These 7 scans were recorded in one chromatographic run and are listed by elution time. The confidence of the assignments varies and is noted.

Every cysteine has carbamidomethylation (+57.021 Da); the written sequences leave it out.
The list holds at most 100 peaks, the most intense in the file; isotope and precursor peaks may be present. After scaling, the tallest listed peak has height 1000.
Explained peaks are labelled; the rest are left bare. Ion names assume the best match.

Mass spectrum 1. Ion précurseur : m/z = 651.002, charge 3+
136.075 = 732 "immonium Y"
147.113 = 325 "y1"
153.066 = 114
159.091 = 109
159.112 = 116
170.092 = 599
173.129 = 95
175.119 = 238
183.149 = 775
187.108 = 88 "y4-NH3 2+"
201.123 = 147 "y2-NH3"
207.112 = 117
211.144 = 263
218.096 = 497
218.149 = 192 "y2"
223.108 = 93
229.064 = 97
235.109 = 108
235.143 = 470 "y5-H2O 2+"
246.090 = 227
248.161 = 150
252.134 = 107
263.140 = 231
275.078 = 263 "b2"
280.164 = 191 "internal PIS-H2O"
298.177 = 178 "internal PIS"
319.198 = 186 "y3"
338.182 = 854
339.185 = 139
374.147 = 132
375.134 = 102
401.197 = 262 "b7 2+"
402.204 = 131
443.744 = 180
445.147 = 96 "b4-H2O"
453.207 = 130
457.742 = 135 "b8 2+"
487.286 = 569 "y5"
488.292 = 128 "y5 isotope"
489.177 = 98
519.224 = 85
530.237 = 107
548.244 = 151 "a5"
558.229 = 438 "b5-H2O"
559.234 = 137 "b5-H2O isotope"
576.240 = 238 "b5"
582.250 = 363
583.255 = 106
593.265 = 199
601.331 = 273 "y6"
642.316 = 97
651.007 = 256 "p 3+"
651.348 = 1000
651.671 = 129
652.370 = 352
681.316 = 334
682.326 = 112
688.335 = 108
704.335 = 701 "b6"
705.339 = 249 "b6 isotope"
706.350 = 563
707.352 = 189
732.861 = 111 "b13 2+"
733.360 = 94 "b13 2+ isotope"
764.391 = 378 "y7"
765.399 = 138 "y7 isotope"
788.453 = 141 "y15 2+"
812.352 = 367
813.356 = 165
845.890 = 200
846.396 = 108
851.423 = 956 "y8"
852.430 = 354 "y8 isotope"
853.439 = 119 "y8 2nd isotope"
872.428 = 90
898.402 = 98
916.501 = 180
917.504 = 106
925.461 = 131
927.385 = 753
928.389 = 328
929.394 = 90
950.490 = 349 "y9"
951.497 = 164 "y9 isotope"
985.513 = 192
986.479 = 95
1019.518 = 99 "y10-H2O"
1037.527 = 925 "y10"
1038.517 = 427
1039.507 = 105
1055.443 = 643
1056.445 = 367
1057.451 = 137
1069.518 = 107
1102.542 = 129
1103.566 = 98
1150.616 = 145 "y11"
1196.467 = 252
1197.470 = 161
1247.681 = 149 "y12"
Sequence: HDTSLKPISVSYNPATAK with a sodium ion in place of a proton (+21.982 Da); the site is not settled
P(correct): 0.90
Other candidates: none
Source protein: Carbonic anhydrase 1 (CA1, P00915)

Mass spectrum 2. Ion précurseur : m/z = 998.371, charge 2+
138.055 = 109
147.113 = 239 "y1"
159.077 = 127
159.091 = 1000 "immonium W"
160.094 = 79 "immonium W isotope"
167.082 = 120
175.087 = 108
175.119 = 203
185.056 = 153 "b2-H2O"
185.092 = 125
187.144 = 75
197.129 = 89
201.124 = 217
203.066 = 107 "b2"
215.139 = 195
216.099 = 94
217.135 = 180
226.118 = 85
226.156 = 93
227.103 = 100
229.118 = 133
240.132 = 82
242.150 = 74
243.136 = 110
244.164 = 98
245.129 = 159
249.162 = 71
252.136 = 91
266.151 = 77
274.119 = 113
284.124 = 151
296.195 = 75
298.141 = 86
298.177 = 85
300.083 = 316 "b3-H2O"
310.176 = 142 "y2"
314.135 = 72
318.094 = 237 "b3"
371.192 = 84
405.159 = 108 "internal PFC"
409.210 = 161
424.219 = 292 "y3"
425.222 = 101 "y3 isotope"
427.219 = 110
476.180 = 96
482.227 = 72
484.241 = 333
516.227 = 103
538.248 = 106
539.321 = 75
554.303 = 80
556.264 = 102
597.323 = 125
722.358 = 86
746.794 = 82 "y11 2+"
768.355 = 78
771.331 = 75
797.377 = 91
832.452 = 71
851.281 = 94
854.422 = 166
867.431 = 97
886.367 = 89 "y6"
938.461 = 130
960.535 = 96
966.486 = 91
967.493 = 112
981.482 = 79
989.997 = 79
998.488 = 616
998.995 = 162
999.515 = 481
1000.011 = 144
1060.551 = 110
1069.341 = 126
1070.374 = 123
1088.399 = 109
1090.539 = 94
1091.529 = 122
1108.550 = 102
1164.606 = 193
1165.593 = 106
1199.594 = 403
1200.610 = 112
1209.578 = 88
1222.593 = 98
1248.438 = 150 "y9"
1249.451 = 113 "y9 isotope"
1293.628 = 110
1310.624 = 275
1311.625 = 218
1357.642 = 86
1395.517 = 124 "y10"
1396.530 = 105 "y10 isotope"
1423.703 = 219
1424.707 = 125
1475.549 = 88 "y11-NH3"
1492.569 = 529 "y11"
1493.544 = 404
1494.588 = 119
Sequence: DSDWPFCSDEDW(+31.99)NYK
P(correct): 0.85
Other candidates: none of these (0.15)
Molecular formula: C87H110N20O33S
Theoretical neutral mass: 1994.7265 Da
Bonds covered: 9 of 14
Source protein: Fibrinogen alpha chain (FGA, P02671)

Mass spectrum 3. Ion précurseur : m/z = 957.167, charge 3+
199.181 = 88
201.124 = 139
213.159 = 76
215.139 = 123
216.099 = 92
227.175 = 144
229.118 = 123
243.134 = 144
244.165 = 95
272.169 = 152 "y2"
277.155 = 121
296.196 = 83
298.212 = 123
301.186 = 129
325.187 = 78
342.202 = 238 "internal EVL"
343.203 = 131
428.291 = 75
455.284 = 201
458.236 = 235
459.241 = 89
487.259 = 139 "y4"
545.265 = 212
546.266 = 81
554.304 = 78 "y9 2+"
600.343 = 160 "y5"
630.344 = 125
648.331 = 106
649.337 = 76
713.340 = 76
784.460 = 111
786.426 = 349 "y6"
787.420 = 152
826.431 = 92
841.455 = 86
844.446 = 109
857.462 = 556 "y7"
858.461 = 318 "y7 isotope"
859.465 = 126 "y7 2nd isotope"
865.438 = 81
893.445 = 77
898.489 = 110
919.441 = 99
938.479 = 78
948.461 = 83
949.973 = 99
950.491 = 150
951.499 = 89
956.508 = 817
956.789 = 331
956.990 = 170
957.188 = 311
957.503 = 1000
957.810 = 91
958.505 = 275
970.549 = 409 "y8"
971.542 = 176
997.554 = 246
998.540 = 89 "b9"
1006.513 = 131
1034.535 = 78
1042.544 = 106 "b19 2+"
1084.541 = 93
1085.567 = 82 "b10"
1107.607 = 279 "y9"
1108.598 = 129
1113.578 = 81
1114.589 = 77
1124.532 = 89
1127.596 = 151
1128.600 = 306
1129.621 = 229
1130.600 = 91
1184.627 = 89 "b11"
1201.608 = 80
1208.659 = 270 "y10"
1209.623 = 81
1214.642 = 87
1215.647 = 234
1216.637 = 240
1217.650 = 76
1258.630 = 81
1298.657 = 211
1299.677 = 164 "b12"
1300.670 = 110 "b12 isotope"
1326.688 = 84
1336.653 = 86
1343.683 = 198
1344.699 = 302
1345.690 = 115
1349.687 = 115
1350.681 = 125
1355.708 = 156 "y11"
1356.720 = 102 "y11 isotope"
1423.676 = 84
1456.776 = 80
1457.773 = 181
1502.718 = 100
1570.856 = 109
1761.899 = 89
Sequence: (+42.01)-KLGCEVLGVSVDSQFTHLAWINTPR
P(correct): 0.25
Other candidates: K(+42.01)LGCEVLGVSVDSQFTHLAWINTPR (0.05); none of these (0.70)
Localization is not certain.

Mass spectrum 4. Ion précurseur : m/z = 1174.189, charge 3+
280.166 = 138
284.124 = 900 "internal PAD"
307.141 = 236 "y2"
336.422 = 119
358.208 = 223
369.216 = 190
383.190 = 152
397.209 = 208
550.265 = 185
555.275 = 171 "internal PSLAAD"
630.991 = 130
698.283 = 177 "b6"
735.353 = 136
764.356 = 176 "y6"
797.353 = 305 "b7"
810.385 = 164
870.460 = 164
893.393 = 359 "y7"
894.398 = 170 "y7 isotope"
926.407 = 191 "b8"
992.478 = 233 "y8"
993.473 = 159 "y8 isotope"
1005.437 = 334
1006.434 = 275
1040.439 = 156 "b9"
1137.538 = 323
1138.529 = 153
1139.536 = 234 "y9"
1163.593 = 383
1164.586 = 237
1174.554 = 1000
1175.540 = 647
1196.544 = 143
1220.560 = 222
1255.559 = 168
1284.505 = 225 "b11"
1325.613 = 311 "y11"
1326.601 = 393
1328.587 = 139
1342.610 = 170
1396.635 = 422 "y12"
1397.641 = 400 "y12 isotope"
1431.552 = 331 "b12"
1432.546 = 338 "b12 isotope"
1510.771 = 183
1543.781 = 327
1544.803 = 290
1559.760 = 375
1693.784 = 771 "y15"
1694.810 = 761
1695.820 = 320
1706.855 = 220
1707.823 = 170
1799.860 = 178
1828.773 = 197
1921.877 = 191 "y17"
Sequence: SHCIAEVENDEM(+15.99)PADLPSLAADFVESK(+27.99)DVCK
P(correct): 0.35
Other candidates: none of these (0.65)

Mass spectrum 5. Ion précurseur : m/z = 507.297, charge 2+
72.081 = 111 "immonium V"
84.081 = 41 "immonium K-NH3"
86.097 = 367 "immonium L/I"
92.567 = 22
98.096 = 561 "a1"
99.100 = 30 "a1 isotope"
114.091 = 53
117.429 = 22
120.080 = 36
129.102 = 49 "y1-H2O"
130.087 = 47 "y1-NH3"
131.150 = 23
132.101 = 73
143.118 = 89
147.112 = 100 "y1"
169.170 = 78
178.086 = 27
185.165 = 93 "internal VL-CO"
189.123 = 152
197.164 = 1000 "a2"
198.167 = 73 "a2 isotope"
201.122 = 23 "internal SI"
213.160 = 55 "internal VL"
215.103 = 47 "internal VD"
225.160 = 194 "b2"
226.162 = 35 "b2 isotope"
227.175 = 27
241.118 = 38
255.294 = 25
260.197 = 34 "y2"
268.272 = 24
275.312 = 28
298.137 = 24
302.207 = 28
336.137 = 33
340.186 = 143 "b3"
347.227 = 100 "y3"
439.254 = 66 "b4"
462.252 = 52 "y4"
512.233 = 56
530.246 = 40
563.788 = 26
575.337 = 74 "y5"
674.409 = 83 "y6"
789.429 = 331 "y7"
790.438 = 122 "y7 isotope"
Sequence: (+26.02)-VVDVLDSIK
P(correct): 0.85
Other candidates: none of these (0.15)
Theoretical neutral mass: 1012.5805 Da
Bonds covered: 7 of 8
Source protein: Carbonic anhydrase 2 (CA2, P00918)

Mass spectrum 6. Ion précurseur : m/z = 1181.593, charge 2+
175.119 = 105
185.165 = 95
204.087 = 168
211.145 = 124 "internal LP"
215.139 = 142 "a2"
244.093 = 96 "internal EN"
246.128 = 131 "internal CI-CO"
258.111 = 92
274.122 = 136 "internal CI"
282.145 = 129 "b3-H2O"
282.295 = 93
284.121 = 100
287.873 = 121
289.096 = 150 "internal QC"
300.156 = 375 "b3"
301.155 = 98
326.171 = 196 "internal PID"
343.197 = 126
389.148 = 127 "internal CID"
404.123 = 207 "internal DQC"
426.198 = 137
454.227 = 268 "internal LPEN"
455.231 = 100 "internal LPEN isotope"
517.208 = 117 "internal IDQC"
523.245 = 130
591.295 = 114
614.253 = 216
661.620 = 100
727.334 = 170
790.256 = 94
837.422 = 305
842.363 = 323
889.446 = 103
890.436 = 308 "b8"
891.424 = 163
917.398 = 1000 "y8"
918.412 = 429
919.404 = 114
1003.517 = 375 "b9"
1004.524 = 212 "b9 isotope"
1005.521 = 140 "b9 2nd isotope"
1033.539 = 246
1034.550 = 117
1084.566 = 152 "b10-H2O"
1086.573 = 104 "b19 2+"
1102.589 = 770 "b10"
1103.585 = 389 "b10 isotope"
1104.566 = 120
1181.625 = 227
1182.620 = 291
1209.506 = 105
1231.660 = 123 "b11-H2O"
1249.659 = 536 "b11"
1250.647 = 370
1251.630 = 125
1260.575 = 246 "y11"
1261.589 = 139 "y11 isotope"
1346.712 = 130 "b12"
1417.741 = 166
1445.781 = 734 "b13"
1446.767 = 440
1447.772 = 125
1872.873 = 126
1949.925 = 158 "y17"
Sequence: (+42.01)-SLGLPENHIVFPVPIDQCIDG
P(correct): 0.35
Other candidates: none of these (0.65)

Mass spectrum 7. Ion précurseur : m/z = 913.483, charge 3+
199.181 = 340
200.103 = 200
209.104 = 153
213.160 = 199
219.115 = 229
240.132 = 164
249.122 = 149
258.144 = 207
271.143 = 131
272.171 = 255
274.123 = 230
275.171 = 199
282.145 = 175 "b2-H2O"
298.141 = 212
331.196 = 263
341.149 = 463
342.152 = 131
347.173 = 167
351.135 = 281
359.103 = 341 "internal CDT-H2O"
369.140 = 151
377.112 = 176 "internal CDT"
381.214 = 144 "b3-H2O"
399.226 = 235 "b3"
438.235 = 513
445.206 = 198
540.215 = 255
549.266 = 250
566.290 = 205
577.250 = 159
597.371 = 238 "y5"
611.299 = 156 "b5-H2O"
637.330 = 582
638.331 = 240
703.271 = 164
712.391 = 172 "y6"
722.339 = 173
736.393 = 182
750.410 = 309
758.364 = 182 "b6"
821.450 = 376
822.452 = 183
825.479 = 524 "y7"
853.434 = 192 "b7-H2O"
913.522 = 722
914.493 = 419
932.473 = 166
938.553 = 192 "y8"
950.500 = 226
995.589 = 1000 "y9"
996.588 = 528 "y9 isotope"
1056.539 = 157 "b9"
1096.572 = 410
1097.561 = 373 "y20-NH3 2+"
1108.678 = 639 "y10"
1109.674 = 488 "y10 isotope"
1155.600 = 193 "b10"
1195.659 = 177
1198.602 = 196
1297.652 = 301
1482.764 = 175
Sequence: (+42.01)-EKVETELQGVCDTVLGLLDSHLIK
P(correct): 0.25
Other candidates: EK(+42.01)VETELQGVCDTVLGLLDSHLIK (0.05); none of these (0.70)
Localization is not certain.

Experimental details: The sample derives from Homo sapiens. Experimental condition: material: wound fluid; clinical group: fingertip amputation wound; treatment: silicone finger cap. The peptides result from digestion with trypsin. The measurements were made on Q Exactive HF.